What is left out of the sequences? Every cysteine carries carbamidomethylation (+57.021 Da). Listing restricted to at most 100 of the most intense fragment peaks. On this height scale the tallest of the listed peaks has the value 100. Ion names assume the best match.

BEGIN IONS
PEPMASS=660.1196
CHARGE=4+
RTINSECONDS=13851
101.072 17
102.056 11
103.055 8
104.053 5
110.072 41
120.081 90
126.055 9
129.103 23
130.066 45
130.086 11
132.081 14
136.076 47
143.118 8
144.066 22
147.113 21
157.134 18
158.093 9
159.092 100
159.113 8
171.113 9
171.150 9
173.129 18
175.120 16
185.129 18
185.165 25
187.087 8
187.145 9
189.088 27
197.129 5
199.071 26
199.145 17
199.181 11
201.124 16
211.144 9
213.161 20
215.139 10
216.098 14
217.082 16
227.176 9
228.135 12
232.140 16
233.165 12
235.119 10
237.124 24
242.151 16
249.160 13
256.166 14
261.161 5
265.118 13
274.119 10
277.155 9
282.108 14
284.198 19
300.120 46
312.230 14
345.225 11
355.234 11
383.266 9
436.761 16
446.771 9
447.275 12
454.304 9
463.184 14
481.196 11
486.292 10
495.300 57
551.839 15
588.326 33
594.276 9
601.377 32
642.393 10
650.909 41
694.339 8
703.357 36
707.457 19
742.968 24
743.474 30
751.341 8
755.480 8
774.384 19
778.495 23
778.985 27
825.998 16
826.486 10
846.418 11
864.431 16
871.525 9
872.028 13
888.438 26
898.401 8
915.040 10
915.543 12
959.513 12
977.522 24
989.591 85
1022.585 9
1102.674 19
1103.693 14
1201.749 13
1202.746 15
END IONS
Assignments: 159.092 is imm. W; 989.591 is y8; 495.300 is y8^2; 136.076 is imm. Y; 300.120 is b3-H2O; 130.066 is y2-NH3^2; 650.909 is y11^2; 110.072 is imm. H; 601.377 is y10^2; 743.474 is y13^2 13C; 189.088 is a2; 199.071 is b2-H2O; 185.165 is int LV-CO; 742.968 is y13^2; 237.124 is int TY-CO; 778.495 is y14^2; 129.103 is y1-H2O; 147.113 is y1; 213.161 is int LV; 1102.674 is y9; 707.457 is y12^2; 284.198 is int ALV; 157.134 is int AL-CO; 185.129 is int AL; 173.129 is int LS-CO; 101.072 is imm. Q; 199.145 is int VV; 201.124 is int LS; 217.082 is b2; 1202.746 is y10 13C; 551.839 is y9^2; 312.230 is int LVV; 216.098 is int SQ; 256.166 is int AAL; 463.184 is b4-H2O; 265.118 is int TY; 249.160 is int YL-CO; 872.028 is y15^2 13C; 1201.749 is y10; 915.543 is y16^2 13C; 447.275 is int VLPH; 130.086 is y1-NH3; 102.056 is imm. E; 481.196 is b4; 355.234 is int AALV; 486.292 is y4; 642.393 is y5; 915.040 is y16^2; 274.119 is int SW; 235.119 is int PH; 594.276 is b5; 171.150 is int VV-CO; 383.266 is int ALVV; 211.144 is int LP; 1022.585 is y18^2; 446.771 is y7^2; 871.525 is y15^2; 277.155 is int YL; 755.480 is y6
Sequence: DTTYLSQSWAALVVLPHIRPLEK
P(correct): 90%
Calculated mass: 2636.4326 Da
Share of listed intensity explained: 66%
Cleavages seen: 17 of 22
Protein: Small subunit processome component 20 homolog (UTP20, O75691)
Protein's organism: Homo sapiens
Stretches of unproven order: D1-T2, T3-Y4, S6-Q7, P20-E22

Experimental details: Source species: Homo sapiens. Recorded for this sample: material: cells; extract: HLA class I bound peptides (immunoprecipitation); fraction: SCX fraction 3. These are HCD spectra.